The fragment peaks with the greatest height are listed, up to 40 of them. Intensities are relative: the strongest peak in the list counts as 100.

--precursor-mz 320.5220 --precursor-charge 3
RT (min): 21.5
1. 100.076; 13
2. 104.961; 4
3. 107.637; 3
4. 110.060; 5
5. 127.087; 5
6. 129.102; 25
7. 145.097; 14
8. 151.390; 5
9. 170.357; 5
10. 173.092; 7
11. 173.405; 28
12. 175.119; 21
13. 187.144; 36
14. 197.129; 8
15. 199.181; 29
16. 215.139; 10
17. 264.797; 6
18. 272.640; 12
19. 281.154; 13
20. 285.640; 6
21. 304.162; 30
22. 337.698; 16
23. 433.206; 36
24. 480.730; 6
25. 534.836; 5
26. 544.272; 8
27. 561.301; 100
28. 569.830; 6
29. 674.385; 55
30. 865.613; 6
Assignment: ATLIKEER
Confidence: 0.99
Modified residues: none
Molecular formula: C41H74N12O14
Calculated monoisotopic mass: 958.5447 Da
Share of listed intensity explained: 70%
Backbone bonds with an ion: 6 of 7
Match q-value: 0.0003
From protein: Superoxide dismutase [Ni] (sodN, A0A0D8FWJ3)
Residues: 127-134
Labelled peaks:
  175.12 y1 +R
  304.16 y2 +E
  433.21 y3 +E
  561.30 y4 +K
  281.15 y4++
  674.39 y5 +I
  337.70 y5++
  173.09 b2 +AT
  544.27 y4-NH3
  272.64 y4-NH3++
  145.10 a2
  187.14 int(TL-CO)
  197.13 int(TL-H2O)
  215.14 int(TL)

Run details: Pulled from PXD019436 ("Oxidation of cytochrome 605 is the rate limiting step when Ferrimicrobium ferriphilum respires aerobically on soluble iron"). Source organism: Ferrimicrobium acidiphilum DSM 19497. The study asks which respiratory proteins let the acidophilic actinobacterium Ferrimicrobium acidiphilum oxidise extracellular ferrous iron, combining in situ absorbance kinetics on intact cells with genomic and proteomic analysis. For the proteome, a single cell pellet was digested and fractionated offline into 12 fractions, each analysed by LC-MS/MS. Recorded for this sample: strain: DSM 19497; material: cells. Protein cleavage by trypsin. How were the spectra acquired? On Orbitrap Fusion, using HCD.